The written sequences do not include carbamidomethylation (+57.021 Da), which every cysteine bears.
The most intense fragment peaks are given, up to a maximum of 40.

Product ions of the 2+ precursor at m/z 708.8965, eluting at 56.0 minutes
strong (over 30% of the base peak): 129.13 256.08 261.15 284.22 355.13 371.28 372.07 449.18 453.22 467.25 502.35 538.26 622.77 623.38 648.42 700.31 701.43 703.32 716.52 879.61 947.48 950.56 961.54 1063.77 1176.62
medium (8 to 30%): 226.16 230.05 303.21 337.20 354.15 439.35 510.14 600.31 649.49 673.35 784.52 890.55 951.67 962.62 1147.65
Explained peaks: [(261.15, "y2+ +NK"), (502.35, "y4+ +IQ"), (716.52, "y6+ +TL"), (879.61, "y7+ +Y"), (950.56, "y8+ +A"), (1063.77, "y9+ +L"), (226.16, "b2+ +[Gln->pyro-Glu]-QN"), (354.15, "b3+ +K"), (467.25, "b4+ +L"), (538.26, "b5+ +A"), (129.13, "y1-H2O+"), (371.28, "y3-H2O+"), (337.20, "b3-NH3+"), (784.52, "b7-H2O+"), (439.35, "a4+"), (673.35, "a6+"), (700.31, "prec-H2O++"), (951.67, "y8+ 13C")]
Top candidate: [Gln->pyro-Glu]-QNKLAYTLIQNK
Assignment confidence: 0.99
Formula: C64H105N17O19
Monoisotopic mass: 1415.7773 Da
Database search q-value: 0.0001
Measured neutral mass: 1415.778 Da

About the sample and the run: Species of origin: Methylorubrum extorquens PA1. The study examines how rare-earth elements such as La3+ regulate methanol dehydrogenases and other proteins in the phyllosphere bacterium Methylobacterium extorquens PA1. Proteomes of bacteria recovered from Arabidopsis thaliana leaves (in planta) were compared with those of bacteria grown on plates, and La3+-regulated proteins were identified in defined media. Recorded for this sample: strain: PA1; material: bacterial cells; setting: in planta (Arabidopsis thaliana phyllosphere). Enzyme: trypsin. Acquired on Orbitrap Fusion with HCD. MS2 resolution: low (0.5 m/z tolerance).